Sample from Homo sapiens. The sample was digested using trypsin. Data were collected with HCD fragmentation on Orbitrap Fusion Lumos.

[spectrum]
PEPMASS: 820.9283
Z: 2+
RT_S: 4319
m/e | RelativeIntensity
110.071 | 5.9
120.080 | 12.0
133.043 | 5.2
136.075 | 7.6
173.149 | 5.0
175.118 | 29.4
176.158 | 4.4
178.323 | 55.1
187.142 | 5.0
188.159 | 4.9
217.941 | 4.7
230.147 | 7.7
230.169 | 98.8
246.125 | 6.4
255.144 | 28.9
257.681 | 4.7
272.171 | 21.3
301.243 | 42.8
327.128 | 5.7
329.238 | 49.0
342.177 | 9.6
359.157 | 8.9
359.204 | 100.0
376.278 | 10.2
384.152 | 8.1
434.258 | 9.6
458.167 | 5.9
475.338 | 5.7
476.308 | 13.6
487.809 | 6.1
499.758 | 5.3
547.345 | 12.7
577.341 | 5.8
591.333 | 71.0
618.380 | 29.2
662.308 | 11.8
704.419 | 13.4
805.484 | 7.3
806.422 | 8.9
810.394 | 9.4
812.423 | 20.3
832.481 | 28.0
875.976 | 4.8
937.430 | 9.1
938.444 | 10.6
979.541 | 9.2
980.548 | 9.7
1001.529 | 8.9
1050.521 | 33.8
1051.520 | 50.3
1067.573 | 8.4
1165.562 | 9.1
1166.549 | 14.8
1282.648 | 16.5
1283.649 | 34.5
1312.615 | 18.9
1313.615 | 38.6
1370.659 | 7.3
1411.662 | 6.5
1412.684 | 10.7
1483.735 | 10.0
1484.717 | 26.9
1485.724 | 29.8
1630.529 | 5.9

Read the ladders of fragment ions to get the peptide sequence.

The precursor ion (m/z 820.9283, charge 2+) has a neutral mass of 1639.842 Da.

Take water plus a proton (19.018) as the start and read the y series from the C-terminus:
y1 175.118: +156.100 = R
y2 272.171: +97.053 = P
y3 359.204: +87.033 = S
y ion 662.308: +303.104 = a gap, not read here
y ion 937.430: +275.122 = a gap that could be F + Q
y ion 1050.521: +113.091 = L/I
y ion 1312.615: +262.094 = a gap that could be D + F, or M + M
Step from the final y ion to the whole peptide (MH+): 328.23 = V with the terminal +229.16

b-ion series, N-terminus onward, starting at 1.007 (a proton):
b1 329.238: +328.231 = V with the terminal +229.16
b2 476.308: +147.070 = F
b3 591.333: +115.025 = D
b4 704.419: +113.086 = L/I
b5 832.481: +128.062 = Q
b6 979.541: +147.060 = F
b ion 1282.648: +303.107 = a gap, not read here
MH+ less water exceeds the last b ion by 340.19, corresponding to a gap, not read here

That gives [TMT6plex]-VFDLQF[303.107 Da]SPR; these steps do not settle the rest. Each L may be isoleucine.

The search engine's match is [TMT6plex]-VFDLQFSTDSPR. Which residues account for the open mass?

- STD: calculated 303.107, observed 303.107
The peptide's calculated mass is 1639.841 Da.

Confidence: 0.99
Peaks accounted for:
y3 359.204
intact tag 230.169
b3 591.333
b1 329.238
a1 301.243
y9 1050.521
y1 175.118
y2-NH3 255.144
b5 832.481
y2 272.171
y11 1312.615
b9 1282.648
b2 476.308
b4 704.419
imm F 120.080
y6 662.308
b6 iso1 980.548
y3-NH3 342.177
b6 979.541
y8 937.430